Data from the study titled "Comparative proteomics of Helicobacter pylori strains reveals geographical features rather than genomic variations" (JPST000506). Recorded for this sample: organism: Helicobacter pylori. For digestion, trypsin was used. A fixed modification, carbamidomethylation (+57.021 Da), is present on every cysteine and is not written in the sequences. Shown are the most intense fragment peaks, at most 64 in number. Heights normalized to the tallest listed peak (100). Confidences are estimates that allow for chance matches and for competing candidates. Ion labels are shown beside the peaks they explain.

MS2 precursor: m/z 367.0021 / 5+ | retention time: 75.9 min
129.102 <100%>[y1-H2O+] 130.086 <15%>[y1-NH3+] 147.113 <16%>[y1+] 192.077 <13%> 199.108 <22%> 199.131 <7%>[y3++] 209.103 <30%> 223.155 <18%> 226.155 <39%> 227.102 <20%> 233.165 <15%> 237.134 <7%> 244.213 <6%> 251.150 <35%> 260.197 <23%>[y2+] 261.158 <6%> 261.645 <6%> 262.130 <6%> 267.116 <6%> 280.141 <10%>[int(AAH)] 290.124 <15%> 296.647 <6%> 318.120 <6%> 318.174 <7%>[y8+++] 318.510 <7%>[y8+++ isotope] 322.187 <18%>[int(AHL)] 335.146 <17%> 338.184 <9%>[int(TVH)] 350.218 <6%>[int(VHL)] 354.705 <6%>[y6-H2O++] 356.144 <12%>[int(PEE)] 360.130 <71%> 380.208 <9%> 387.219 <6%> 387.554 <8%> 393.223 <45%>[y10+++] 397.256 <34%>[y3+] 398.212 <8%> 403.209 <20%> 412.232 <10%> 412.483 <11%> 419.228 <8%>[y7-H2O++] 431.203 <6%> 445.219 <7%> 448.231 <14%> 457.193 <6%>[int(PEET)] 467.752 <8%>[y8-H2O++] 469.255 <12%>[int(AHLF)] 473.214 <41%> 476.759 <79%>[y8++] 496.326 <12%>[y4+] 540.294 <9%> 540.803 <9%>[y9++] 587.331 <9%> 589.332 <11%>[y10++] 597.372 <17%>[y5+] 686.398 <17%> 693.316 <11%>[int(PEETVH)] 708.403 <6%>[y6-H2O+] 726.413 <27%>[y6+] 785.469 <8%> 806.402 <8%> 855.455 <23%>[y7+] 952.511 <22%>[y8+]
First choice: NAAHLFPKPEETVHLK (85%); or SAAYLFPKPEETVHLK selected as M+1 (10%)
Modifications: none; Chemical formula: C84H131N23O23; Monoisotopic mass: 1829.9788 Da; Explained intensity: 52%; Bonds covered: 10 of 15; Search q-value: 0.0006